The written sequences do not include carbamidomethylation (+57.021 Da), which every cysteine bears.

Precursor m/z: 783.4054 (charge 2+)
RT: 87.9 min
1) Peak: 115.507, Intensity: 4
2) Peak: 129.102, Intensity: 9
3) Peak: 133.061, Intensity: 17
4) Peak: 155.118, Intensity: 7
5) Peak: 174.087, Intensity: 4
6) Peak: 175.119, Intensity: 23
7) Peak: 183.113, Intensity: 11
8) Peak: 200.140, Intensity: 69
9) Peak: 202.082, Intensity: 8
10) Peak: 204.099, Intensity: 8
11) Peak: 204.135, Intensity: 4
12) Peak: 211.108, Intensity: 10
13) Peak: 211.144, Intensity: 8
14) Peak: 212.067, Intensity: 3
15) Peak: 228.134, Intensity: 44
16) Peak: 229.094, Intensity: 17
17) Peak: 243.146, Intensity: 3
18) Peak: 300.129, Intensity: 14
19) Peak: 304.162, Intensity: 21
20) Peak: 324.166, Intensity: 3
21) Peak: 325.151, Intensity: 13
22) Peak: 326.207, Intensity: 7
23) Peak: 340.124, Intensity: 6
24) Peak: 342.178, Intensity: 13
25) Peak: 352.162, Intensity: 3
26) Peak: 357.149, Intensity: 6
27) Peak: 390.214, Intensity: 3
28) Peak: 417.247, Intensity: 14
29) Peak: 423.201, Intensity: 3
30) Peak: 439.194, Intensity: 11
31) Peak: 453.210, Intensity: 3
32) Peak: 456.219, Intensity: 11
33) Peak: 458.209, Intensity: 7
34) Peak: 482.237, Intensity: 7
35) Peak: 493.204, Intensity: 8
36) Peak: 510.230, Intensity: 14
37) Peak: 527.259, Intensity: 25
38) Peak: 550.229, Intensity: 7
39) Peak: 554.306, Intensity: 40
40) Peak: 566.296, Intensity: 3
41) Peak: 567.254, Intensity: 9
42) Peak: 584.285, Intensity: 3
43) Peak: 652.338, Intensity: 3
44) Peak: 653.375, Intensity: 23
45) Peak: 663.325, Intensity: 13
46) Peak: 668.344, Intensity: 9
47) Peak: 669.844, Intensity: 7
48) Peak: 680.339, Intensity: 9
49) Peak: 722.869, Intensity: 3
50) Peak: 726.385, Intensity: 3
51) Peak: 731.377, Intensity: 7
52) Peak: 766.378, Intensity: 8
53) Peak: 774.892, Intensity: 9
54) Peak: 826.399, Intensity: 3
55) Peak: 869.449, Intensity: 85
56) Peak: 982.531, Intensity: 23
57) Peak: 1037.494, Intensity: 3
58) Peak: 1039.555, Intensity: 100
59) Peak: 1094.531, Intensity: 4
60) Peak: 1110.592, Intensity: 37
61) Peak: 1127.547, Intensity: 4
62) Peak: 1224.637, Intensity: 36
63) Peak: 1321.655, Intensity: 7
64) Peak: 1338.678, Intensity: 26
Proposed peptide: NLNNAGISEVHIER
Conf.: almost certain
Mods: none
Precursor mass error: +0.3 ppm
Explained intensity: 78%
Cleavages seen: 12 of 13
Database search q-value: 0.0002
Measured neutral mass: 1564.796 Da
Annotated peaks:
175.119 → y1
304.162 → y2
417.247 → y3
554.306 → y4
653.375 → y5
869.449 → y7
982.531 → y8
1039.555 → y9
1110.592 → y10
1224.637 → y11
1338.678 → y12
669.844 → y12++
726.385 → y13++
228.134 → b2
342.178 → b3
456.219 → b4
527.259 → b5
584.285 → b6
1321.655 → y12-NH3
211.108 → b2-NH3
324.166 → b3-H2O
325.151 → b3-NH3
439.194 → b4-NH3
510.230 → b5-NH3
567.254 → b6-NH3
680.339 → b7-NH3
200.140 → a2
774.892 → precursor-NH3++
229.094 → internal NN
300.129 → internal NNA
453.210 → internal SEVH

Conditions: The sample was taken from Phormidium sp. OSCR. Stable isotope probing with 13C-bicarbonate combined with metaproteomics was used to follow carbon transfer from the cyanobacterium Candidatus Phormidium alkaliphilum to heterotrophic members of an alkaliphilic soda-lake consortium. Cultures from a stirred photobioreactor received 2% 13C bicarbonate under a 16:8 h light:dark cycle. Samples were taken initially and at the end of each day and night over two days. Conditions of this sample: material: cell pellet; treatment: 13C-bicarbonate (2% 13C); setting: stirred photobioreactor, 16:8 h light:dark. Digestion: trypsin. How were the spectra acquired? On Q Exactive, using HCD.